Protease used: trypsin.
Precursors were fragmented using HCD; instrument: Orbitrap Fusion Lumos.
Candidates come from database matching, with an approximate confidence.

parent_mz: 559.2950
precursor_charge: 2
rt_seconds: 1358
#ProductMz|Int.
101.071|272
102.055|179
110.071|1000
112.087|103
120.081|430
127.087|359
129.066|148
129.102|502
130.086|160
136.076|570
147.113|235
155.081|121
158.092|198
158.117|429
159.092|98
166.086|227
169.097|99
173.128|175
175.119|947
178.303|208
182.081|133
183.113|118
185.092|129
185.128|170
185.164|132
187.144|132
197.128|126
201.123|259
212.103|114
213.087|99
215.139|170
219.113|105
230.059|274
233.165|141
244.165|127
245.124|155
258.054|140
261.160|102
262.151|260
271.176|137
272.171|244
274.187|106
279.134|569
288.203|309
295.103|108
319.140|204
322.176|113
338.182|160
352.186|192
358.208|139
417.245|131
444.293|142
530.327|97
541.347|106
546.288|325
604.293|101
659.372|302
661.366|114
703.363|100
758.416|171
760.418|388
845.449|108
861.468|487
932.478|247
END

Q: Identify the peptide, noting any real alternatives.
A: AGQTTIEELR 0.99

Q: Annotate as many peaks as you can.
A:
ion	m/z
y1	175.119
y2	288.203
y3	417.245
y4	546.288
y5	659.372
y6	760.418
y7	861.468
b2	129.066
y1-NH3	158.092
y2-NH3	271.176
a2	101.071
immonium E	102.055
immonium R-NH3	112.087